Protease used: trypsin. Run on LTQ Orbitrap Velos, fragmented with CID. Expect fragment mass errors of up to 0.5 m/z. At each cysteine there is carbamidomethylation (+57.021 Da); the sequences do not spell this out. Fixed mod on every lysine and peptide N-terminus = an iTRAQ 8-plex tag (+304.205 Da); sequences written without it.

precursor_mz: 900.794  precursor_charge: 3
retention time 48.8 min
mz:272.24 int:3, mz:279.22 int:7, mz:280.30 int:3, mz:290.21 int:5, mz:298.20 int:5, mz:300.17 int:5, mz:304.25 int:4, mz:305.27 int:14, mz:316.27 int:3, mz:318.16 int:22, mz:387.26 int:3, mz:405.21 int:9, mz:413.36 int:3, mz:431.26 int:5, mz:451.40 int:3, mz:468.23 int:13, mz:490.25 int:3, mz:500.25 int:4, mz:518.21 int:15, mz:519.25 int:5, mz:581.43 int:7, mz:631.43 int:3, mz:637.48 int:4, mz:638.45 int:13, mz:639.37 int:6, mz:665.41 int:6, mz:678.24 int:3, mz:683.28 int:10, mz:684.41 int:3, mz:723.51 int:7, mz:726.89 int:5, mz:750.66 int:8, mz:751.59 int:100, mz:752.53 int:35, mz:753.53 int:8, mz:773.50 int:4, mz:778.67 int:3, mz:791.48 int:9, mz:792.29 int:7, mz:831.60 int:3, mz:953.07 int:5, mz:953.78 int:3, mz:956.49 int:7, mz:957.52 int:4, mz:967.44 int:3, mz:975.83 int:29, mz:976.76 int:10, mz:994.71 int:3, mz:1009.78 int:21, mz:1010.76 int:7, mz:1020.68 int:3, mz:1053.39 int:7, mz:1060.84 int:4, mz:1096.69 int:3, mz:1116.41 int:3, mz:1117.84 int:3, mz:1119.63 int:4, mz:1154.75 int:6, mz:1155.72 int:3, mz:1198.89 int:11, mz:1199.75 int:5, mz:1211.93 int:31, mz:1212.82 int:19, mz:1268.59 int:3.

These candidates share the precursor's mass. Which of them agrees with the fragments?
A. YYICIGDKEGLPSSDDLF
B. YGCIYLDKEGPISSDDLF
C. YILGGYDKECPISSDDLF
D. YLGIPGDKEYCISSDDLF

Candidate D.

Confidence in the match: secure
Peak assignments: 279.22 is y2; 683.28 is y6; 956.49 is y8; 1119.63 is y9; 975.83 is y14++; 468.23 is b1; 581.43 is b2; 638.45 is b3; 751.59 is b4; 1020.68 is b7; 791.48 is b9++; 953.07 is b11++; 1009.78 is b12++; 1096.69 is b14++; 1211.93 is b16++; 665.41 is y6-H2O; 723.51 is a4; 639.37 is b3 13C; 684.41 is y6 13C; 752.53 is b4 13C; 957.52 is y8 13C